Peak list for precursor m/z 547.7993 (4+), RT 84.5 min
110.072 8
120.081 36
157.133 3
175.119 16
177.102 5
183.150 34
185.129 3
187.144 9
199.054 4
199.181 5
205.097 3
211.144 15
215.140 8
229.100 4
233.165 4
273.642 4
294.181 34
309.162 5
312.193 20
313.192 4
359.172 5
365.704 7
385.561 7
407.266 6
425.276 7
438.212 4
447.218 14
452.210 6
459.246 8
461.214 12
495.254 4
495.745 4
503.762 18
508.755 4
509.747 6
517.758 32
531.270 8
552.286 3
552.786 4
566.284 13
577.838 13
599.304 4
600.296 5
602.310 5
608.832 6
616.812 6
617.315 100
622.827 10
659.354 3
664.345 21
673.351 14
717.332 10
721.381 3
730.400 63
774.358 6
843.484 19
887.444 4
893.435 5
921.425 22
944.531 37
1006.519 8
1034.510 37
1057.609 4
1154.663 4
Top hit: RKMDADGFLPITLIASFHR (confidence 0.99)
Molecular formula: C99H158N28O26S; Calculated mass: 2187.1623 Da; Bond coverage: 14 of 18; Protein match: La-related protein 1 (LARP1, Q6PKG0)
Matched peaks:
mz,ion
110.072,H immonium
120.081,F immonium
157.133,internal-IA-CO
175.119,y1
177.102,internal-GF-CO
183.150,internal-LP-CO
185.129,internal-IA
187.144,internal-IT-CO
205.097,internal-GF
211.144,internal-LP
215.140,internal-IT
273.642,y4 2+
294.181,internal-PIT-H2O
309.162,y5 2+
312.193,internal-PIT
359.172,b6 2+
365.704,y6 2+
385.561,y10 3+
425.276,internal-LPIT
452.210,b8-H2O 2+
459.246,y3
461.214,b8 2+
508.755,b9-H2O 2+
517.758,b9 2+
531.270,b4
566.284,b10 2+
577.838,y10 2+
599.304,y5-H2O
602.310,b5
617.315,y5
622.827,b11 2+
664.345,b12-H2O 2+
673.351,b12 2+
717.332,b6
721.381,b13-NH3 2+
730.400,y6
774.358,b7
843.484,y7
893.435,a8
921.425,b8
944.531,y8
1006.519,a9
1034.510,b9
1057.609,y9
1154.663,y10

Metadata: Organism(s): Homo sapiens. Recorded for this sample: extract: whole proteome; method: triplex SILAC (light/medium/heavy), basic reversed-phase fractionation, Q Exactive; silac mix: light DMSO, medium lenalidomide 1 uM, heavy lenalidomide 10 uM; fraction: 11. Digest: trypsin. Method used for fragmentation: HCD.